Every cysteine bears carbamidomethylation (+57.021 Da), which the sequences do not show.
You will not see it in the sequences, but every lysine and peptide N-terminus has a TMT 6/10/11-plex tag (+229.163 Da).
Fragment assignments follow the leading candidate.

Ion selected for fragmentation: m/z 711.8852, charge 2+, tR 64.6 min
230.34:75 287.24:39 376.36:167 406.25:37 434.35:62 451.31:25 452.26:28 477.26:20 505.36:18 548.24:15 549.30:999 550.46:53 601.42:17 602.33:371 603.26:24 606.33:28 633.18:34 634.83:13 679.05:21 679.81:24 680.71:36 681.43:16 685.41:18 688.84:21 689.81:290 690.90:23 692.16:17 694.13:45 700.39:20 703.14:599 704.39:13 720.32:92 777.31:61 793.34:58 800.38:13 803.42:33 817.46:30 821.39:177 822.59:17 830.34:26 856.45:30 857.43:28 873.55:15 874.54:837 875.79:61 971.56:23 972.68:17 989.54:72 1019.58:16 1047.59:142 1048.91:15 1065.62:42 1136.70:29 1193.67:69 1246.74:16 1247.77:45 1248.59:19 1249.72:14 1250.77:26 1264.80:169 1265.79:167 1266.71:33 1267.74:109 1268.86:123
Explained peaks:
- 549.30: b(3)+
- 874.54: y(6)+
- 703.14: parent-H2O++
- 602.33: y(3)+
- 821.39: b(6)+
- 376.36: y(1)+
- 1047.59: b(8)+
- 720.32: b(5)+
- 989.54: y(7)+
- 434.35: b(2)+
- 793.34: a(6)+
- 550.46: b(3)+ iso1
- 287.24: b(1)+
- 406.25: a(2)+
- 803.42: b(6)-H2O+
- 856.45: y(6)-H2O+
- 817.46: y(5)+
- 1136.70: y(8)+
- 606.33: b(4)+
- 603.26: y(3)+ iso1
- 971.56: y(7)-H2O+
- 505.36: y(2)+
- 972.68: y(7)-H2O+ iso1
Possible sequences:
  GFDGNTPEK, confident
Modified residues: only the fixed ones | Molecular formula: C57[13C]8H101N13[15N]2O20 | Precursor mass error: +0.1 ppm | Species: Paratrimastix pyriformis | Observed mass: 1421.756 Da | Order not shown by the fragments: none

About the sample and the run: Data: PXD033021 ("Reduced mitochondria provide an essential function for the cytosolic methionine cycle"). The sample was sourced from Paratrimastix pyriformis. Proteins were proteolysed with trypsin. The measurements used Orbitrap Fusion as the mass spectrometer and CID for fragmentation. The fragment scans are low resolution (about ±0.5 m/z).